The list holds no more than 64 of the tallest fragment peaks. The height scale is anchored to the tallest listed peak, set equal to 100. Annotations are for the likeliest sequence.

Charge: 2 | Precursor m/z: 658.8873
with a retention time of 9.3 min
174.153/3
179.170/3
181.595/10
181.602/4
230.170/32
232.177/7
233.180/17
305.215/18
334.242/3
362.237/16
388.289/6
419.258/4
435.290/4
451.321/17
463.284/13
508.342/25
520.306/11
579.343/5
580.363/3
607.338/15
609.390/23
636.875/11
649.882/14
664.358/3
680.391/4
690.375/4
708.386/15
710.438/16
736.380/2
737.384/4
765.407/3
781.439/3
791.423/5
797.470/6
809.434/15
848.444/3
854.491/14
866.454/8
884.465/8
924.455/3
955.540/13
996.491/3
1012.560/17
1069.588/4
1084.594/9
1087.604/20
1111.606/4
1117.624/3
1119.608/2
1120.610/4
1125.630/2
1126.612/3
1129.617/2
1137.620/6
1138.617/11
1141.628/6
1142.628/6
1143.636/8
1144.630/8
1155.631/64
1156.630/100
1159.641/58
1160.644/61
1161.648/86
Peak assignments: 451.321 [y1 +K(+304.21)], 508.342 [y2 +G], 609.390 [y3 +T], 710.438 [y4 +T], 797.470 [y5 +S], 854.491 [y6 +G], 955.540 [y7 +T], 362.237 [b1 +(+304.21)-G], 463.284 [b2 +T], 520.306 [b3 +G], 607.338 [b4 +S], 708.386 [b5 +T], 809.434 [b6 +T], 866.454 [b7 +G], 690.375 [b5-H2O], 791.423 [b6-H2O], 848.444 [b7-H2O], 334.242 [a1], 435.290 [a2], 579.343 [a4], 680.391 [a5], 781.439 [a6], 649.882 [parent-H2O^2], 305.215 [whole tag]
First choice: (+304.21)-GTGSTTGK(+304.21) (0.99)
Modified residues: a TMTpro tag on the N-terminus and a TMTpro tag on K8; Theoretical neutral mass: 1315.7593 Da; Matched intensity: 31%; From protein: Peptidyl-prolyl cis-trans isomerase D (Ppid, Q9CR16); Position in protein: 57-64; Measured neutral mass: 1315.760 Da; Order not fixed by the main ion series: none

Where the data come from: The origin of the sample is Mus musculus. Experimental condition: material: liver; mixed channels: liver from 8 mouse strains (129S1/SvImJ, A/J, C57BL/6J, CAST/EiJ, NOD/ShiLtJ, NZO/HlLtJ, PWK/PhJ, WSB/EiJ). The digesting enzyme was trypsin. Instrument: Orbitrap Eclipse; fragmentation: HCD.